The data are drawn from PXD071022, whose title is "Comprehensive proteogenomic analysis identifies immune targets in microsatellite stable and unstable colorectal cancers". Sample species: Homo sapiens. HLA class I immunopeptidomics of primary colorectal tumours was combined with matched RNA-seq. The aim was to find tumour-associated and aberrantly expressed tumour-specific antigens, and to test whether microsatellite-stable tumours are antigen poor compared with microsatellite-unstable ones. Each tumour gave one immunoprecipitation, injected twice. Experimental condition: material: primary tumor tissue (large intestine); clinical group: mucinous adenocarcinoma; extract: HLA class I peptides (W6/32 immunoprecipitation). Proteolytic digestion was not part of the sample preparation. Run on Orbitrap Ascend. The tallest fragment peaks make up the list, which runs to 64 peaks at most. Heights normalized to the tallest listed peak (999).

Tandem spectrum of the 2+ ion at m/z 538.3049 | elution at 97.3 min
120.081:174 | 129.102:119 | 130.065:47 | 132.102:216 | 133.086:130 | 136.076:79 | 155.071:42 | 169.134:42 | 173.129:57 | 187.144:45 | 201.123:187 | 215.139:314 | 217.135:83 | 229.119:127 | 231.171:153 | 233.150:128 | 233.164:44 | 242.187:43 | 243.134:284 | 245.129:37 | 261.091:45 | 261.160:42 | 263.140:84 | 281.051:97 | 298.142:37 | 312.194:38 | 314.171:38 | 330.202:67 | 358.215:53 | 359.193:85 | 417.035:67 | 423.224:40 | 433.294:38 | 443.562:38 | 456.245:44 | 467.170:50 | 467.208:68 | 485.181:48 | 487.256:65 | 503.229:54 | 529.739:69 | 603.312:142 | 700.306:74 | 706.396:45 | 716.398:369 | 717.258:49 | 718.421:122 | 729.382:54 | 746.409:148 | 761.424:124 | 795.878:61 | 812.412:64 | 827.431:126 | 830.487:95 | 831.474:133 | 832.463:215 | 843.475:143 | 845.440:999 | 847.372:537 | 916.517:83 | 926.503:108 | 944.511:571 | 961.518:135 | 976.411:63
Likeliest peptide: KETPFLEVI (99%)
Molecular formula: C51H82N10O15; Calculated mass: 1074.5961 Da; Intensity explained: 40%; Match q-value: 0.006; Order taken from the database: K1-T3
Fragment annotation: 132.10 = y1, 231.17 = y2, 359.19 = b3, 456.25 = b4, 603.31 = b5, 716.40 = b6, 845.44 = b7, 423.22 = b7^2+, 944.51 = b8, 827.43 = b7-H2O, 926.50 = b8-H2O, 916.52 = a8, 358.22 = internal PFL, 487.26 = internal PFLE, 120.08 = imm. F